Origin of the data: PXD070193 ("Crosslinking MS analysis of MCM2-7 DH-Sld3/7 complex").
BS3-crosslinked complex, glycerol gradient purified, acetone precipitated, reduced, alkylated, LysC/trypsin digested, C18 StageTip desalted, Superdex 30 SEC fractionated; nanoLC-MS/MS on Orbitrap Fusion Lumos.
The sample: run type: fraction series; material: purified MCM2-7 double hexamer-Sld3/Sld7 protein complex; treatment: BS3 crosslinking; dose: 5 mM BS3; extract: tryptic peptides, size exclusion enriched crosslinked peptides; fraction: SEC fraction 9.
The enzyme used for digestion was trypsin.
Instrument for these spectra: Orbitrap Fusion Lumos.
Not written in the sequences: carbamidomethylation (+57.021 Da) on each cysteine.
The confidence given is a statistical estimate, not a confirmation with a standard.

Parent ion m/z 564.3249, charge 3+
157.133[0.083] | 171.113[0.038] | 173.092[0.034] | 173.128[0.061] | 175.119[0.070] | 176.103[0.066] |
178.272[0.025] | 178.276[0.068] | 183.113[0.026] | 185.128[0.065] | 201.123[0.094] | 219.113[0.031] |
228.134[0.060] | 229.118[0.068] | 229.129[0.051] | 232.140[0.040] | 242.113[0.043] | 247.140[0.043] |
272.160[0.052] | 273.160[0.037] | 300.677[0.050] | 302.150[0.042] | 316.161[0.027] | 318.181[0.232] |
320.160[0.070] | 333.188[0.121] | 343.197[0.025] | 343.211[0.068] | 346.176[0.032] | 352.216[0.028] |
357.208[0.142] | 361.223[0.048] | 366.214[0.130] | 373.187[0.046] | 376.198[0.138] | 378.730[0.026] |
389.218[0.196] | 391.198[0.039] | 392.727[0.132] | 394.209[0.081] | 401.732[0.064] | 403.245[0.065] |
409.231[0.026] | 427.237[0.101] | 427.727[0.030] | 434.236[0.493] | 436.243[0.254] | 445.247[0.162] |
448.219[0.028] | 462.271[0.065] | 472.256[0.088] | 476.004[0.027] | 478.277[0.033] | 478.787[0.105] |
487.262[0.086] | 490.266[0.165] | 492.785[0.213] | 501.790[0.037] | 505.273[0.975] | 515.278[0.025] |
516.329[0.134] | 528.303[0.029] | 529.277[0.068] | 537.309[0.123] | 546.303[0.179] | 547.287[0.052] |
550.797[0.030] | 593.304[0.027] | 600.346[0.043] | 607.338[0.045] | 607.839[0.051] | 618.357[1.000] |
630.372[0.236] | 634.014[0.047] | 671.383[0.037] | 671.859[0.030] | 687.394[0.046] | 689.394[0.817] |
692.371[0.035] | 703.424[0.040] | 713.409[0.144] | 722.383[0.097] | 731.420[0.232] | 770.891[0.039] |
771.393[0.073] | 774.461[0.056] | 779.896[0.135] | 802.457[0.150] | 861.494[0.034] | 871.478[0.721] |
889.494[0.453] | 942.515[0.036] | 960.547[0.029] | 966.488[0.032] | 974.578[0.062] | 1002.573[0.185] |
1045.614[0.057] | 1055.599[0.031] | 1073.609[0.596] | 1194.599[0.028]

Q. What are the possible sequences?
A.
1) RFVLNTASLAIATTGR - near certain, 99%

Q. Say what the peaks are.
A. 157.133 int. LA-CO | 173.092 int. TA | 173.128 int. SL-CO | 175.119 y1 | 183.113 int. SL-H2O | 185.128 int. LA | 201.123 int. SL | 228.134 int. LN | 232.140 y2 | 272.160 int. ASL | 300.677 y6-H2O 2+ | 316.161 y3-NH3 | 333.188 y3 | 343.197 int. ASLA | 357.208 b6-H2O 2+ | 366.214 b6 2+ | 392.727 b7-H2O 2+ | 401.732 b7 2+ | 403.245 b3 | 434.236 y4 | 436.243 b8-H2O 2+ | 445.247 b8 2+ | 487.262 y5-H2O | 492.785 b9-H2O 2+ | 501.790 b9 2+ | 505.273 y5 | 516.329 b4 | 528.303 b10-H2O 2+ | 537.309 b10 2+ | 600.346 y6-H2O | 618.357 y6 | 630.372 b5 | 671.383 y7-H2O | 689.394 y7 | 703.424 a6 | 713.409 b6-H2O | 731.420 b6 | 774.461 a7 | 802.457 b7 | 861.494 a8 | 871.478 b8-H2O | 889.494 b8 | 960.547 y10 | 974.578 a9 | 1002.573 b9 | 1045.614 a10 | 1055.599 b10-H2O | 1073.609 b10